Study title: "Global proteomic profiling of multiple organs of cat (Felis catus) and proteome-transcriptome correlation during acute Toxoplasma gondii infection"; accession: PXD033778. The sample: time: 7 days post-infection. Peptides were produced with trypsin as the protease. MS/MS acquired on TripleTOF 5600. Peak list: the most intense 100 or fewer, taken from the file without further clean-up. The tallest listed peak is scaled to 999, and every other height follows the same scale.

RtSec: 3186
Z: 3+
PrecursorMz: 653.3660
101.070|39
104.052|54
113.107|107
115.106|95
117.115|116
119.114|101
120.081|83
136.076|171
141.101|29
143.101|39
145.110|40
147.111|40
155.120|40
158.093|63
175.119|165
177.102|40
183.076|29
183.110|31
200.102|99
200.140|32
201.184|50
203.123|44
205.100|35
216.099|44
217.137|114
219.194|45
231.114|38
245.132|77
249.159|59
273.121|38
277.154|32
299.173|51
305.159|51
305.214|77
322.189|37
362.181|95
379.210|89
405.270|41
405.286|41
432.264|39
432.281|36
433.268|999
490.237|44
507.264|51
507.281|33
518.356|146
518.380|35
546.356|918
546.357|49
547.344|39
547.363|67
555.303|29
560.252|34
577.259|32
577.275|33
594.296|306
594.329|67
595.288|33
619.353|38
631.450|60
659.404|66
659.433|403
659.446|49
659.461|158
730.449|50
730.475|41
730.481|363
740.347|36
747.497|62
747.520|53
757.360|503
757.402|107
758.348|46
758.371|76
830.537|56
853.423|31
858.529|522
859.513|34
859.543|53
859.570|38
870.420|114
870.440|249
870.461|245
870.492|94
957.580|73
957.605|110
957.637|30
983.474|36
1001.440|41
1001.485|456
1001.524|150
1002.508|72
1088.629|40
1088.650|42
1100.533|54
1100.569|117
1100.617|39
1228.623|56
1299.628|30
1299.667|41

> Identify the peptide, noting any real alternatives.
1) [+304.2054]-QLIAQVMLYSQGFR: very high, 99%

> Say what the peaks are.
y1 = 175.12; y2 = 322.19; y3 = 379.21; y4 = 507.26; y5 = 594.30; y6 = 757.36; y7 = 870.44; y8 = 1001.49; y9 = 1100.57; y10 = 1228.62; y11 = 1299.67; b1 = 433.27; b2 = 546.36; b3 = 659.43; b4 = 730.48; b5 = 858.53; b6 = 957.61; b7 = 1088.65; y1-NH3 = 158.09; y2-NH3 = 305.16; y3-NH3 = 362.18; y4-NH3 = 490.24; y5-NH3 = 577.28; y6-NH3 = 740.35; y7-NH3 = 853.42; y8-H2O = 983.47; a1 = 405.27; a2 = 518.36; a3 = 631.45; a5 = 830.54; internal AQ = 200.10; internal VM-CO = 203.12; internal SQ = 216.10; internal ML-CO = 217.14; internal VM = 231.11; internal ML = 245.13; internal LY-CO = 249.16; internal SQG = 273.12; internal LY = 277.15; internal AQV = 299.17; immonium Q = 101.07; immonium M = 104.05; immonium Y = 136.08; intact tag = 305.21; reporter = 113.11; reporter = 115.11; reporter = 117.12; reporter = 119.11; b2 isotope = 547.36

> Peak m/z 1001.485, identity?
m/z 1001.485 is due to y8, that is, the last 8 residues (MLYSQGFR), charge 1+.

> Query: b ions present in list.
b1, b2, b3, b4, b5, b6 and b7.

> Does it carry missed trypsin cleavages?
No site was missed.